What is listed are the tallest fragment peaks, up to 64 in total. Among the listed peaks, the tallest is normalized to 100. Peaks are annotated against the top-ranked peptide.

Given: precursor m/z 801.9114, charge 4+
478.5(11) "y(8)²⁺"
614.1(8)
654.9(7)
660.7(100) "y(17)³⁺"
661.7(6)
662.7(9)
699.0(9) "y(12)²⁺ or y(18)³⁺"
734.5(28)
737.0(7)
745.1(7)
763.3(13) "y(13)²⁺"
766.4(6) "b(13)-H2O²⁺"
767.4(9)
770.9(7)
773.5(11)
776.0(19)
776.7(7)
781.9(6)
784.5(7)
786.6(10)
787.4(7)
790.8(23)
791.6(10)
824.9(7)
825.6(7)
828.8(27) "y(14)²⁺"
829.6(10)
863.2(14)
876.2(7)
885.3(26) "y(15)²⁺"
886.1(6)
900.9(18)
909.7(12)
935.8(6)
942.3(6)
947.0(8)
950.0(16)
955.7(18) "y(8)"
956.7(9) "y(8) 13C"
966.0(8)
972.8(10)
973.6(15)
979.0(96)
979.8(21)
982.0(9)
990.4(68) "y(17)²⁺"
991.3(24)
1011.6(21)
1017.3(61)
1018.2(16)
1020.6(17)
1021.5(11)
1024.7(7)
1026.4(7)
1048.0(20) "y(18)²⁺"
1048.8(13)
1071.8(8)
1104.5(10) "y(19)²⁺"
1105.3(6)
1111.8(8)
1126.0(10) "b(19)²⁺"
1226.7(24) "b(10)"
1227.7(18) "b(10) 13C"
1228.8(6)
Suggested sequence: VDSFLNH[+57.0215]QIDPLLMQRIGDEFASRFAK
ID confidence: toss-up, 40%
Alternative assignments: [+57.0215]-VDSFLNHQIDPLLMQRIGDEFASRFAK - long shot, 20%; VD[+57.0215]SFLNHQIDPLLMQRIGDEFASRFAK - long shot, 15%
Same sequence; the site is what is uncertain.

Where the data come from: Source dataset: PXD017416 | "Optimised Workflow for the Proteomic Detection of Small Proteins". In terms of species, the sample is from Bacillus subtilis subsp. subtilis str. 168. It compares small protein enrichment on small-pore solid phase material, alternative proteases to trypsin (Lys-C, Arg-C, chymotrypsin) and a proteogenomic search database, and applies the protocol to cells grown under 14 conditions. The sample: strain: 168 trp+; material: cells (intracellular proteins); extract: Lys-C digest; method: LTQ Orbitrap Elite, CID. Enzyme used for proteolysis: trypsin. How were the ions fragmented? By CID. Fragment tolerance: 0.5 m/z.